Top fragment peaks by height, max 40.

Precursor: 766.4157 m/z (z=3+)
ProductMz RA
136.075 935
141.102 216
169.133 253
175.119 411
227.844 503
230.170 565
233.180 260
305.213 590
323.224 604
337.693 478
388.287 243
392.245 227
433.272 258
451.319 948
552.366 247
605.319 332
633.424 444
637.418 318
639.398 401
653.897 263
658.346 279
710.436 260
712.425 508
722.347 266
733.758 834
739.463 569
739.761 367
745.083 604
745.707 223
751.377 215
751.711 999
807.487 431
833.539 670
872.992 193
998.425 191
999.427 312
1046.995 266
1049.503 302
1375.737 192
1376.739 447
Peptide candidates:
#1 [TMTpro]-SNM[Oxidation]S[Phospho]PDK[TMTpro]PVSVK[TMTpro] [high, 98%]
Formula: C78[13C]21H169N18[15N]6O32PS
Calculated mass: 2296.2320 Da
Bond coverage: 6 of 11
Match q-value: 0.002
Precursor neutral mass: 2296.225 Da
Order taken from the database: N2-S4, P5-D6, P8-V9, S10-V11
Assignments: 451.319 y1, 637.418 y3, 833.539 y5, 633.424 y6^2, 739.463 y8^2, 392.245 b1, 722.347 b4-H3PO4, 733.758 p-H3PO4^3, 745.083 p-CH4SO^3, 305.213 whole tag

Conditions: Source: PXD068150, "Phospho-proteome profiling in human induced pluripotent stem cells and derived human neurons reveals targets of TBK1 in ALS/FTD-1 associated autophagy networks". The biological source of the sample is Homo sapiens. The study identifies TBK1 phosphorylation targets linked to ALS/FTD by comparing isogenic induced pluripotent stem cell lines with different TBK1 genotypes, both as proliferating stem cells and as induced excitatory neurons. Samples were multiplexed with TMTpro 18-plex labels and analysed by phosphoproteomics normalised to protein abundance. Recorded for this sample: method: TMTpro 18-plex, Orbitrap HCD MS2. Enzyme: trypsin. Note that fragmentation was by HCD.